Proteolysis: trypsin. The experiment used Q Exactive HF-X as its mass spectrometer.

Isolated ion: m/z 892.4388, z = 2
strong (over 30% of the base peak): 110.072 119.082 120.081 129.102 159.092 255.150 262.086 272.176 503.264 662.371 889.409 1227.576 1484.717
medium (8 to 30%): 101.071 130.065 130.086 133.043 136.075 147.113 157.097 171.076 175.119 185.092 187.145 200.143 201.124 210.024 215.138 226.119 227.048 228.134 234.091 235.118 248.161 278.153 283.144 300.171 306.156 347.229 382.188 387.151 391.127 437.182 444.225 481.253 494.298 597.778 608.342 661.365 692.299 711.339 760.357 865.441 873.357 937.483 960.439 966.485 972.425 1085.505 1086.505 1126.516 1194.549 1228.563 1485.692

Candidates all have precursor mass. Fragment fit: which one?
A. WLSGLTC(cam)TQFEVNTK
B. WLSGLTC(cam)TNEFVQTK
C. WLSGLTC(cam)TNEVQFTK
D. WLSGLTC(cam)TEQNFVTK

Best fit: D
The b and y ion matches total 10 for A, 9 for B, 9 for C and 12 for D.

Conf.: 0.99
Assignments:
m/z 101.071: imm(Q)
m/z 120.081: imm(F)
m/z 129.102: y1-H2O
m/z 130.086: y1-NH3
m/z 133.043: imm(C(cam))
m/z 147.113: y1
m/z 159.092: imm(W)
m/z 248.161: y2
m/z 272.176: a2
m/z 300.171: b2
m/z 347.229: y3
m/z 391.127: internal-C(cam)TE
m/z 444.225: b4
m/z 494.298: y4
m/z 608.342: y5
m/z 865.441: y7
m/z 966.485: y8
m/z 1126.516: y9
m/z 1227.576: y10
m/z 1484.717: y13